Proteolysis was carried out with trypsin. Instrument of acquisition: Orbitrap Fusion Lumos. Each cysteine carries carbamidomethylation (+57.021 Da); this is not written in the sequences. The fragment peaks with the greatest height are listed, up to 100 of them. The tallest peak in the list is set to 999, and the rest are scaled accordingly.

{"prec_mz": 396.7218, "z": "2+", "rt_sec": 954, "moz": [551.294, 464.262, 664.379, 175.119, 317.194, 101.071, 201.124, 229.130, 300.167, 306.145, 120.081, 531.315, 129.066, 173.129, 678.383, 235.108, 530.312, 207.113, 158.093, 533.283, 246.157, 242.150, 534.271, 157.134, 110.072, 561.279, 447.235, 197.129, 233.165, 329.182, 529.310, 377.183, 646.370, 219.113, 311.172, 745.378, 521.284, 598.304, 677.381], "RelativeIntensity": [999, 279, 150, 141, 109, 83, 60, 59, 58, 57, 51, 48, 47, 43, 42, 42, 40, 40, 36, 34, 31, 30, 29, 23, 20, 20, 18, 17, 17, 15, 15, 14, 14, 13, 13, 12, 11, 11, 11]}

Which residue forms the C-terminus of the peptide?
The residue is arginine (R).

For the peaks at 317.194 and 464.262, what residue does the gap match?
The spacing comes out at 147.068. That corresponds to phenylalanine (F), residue mass 147.068.

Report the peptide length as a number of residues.
The peptide has 8 residues.

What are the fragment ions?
{"551.29": "y5", "464.26": "y4", "664.38": "y6", "175.12": "y1", "317.19": "y3", "101.07": "a2", "201.12": "IS internal", "229.13": "y2-NH3", "300.17": "y3-NH3", "306.15": "SFA internal", "120.08": "immonium F", "129.07": "b2", "173.13": "IS-CO internal", "235.11": "SF internal", "207.11": "SF-CO internal", "158.09": "y1-NH3", "533.28": "y5-H2O", "246.16": "y2", "242.15": "b3", "534.27": "y5-NH3", "447.24": "y4-NH3", "329.18": "b4", "377.18": "SFAA internal", "646.37": "y6-H2O", "219.11": "FA internal", "311.17": "b4-H2O"}

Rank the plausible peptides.
GAISFAAR
Match confidence: firm
Not ruled out: -

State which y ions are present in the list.
y1, y2, y3, y4, y5 and y6.